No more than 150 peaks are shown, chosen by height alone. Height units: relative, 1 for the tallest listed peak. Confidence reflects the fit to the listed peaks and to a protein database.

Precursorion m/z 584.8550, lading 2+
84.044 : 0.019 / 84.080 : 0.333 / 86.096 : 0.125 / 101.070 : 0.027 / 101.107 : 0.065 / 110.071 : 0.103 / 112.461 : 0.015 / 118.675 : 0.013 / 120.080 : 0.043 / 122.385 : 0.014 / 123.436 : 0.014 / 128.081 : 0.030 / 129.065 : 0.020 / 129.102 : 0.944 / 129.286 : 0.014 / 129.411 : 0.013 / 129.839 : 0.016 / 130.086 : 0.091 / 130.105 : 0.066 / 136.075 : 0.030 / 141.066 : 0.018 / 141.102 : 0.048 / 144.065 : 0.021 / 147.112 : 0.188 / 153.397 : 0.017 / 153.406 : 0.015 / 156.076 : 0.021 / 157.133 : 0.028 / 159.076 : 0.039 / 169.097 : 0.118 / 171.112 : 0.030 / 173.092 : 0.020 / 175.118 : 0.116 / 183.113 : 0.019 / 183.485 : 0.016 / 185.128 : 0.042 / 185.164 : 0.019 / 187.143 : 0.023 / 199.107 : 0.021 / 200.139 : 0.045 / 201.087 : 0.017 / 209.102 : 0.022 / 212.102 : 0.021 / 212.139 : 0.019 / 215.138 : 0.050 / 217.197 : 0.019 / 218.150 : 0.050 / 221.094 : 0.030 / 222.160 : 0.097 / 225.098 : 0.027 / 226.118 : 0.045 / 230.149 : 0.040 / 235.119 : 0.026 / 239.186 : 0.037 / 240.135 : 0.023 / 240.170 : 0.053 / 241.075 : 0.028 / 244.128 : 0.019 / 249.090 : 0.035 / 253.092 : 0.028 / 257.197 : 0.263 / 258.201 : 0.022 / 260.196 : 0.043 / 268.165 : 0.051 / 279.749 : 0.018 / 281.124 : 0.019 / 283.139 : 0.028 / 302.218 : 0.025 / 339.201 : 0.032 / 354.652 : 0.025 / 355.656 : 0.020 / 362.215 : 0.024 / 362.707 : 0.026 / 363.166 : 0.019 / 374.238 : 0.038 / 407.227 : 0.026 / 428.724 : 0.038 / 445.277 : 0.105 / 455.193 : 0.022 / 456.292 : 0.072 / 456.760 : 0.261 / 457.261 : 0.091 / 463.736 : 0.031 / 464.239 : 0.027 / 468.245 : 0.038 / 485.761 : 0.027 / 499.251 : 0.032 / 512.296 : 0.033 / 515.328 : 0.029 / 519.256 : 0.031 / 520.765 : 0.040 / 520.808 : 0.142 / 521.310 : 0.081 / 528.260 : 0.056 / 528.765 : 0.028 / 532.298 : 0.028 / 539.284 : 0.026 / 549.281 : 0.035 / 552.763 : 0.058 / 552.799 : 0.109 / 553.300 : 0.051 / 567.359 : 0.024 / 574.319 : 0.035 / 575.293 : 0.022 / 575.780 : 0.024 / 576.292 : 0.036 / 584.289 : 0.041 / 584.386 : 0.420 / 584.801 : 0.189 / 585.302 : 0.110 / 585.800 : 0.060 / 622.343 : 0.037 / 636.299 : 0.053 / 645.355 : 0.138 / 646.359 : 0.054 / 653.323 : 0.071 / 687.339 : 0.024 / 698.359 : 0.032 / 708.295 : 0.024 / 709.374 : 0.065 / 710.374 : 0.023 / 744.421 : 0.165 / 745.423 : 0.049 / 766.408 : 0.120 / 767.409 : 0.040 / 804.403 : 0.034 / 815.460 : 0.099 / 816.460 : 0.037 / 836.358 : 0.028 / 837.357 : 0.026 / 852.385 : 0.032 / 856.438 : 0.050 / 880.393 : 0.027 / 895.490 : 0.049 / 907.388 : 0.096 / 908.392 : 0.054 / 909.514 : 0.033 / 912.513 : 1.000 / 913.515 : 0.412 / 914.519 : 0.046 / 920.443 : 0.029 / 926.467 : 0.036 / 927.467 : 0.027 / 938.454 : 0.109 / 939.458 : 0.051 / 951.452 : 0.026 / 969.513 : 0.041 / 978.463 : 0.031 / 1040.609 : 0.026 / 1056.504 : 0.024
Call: KKPAVAEANIK 99%
Mods: none
Precursor error: -1.8 ppm
Intensity explained: 52%
Backbone bonds with an ion: 10 of 10
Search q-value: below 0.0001
Observed mass: 1167.695 Da
Annotation: y9 at 912.513; y1-H2O at 129.102; y9 iso1 at 913.515; imm(K-NH3) at 84.080; b2 at 257.197; y9++ at 456.760; y1 at 147.112; y7 at 744.421; y10++ at 520.808; y6 at 645.355; imm(L/I) at 86.096; y4 at 445.277; y8 at 815.460; y1-NH3 at 130.086; y9++ iso1 at 457.261; y10++ iso1 at 521.310; a1 at 101.107; y6 iso1 at 646.359; b2-NH3 at 240.170; int. PAV at 268.165; y9-NH3 at 895.490; y7 iso1 at 745.423; y9 iso2 at 914.519; y2 at 260.196; y3 at 374.238; int. PAVAE at 468.245; b2-H2O at 239.186; y8 iso1 at 816.460; y5 at 574.319; b9 at 909.514; y10-NH3++ at 512.296; int. PAVA at 339.201; y10 at 1040.609; int. PAVAEA at 539.284; b2 iso1 at 258.201; imm(E-H2O) at 84.044

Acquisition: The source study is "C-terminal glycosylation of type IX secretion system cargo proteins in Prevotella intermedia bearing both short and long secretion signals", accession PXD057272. The sample under study is from Prevotella intermedia ATCC 25611 = DSM 20706. Anaerobic culture 24 h; membrane, vesicle and culture fluid fractions; partial TFMS deglycosylation; SDS-PAGE into 12 gel segments, in-gel trypsin digestion; nanoLC-MS/MS on Orbitrap Fusion Lumos with FAIMS (-25/-45 V), HCD and targeted CID. Experimental condition: strain: ATCC 25611; medium: brain-heart infusion and tryptic soy broth with hemin, vitamin K and cysteine; time: 24 h growth. Protein digestion was performed with trypsin. For these measurements the instrument was Orbitrap Fusion Lumos.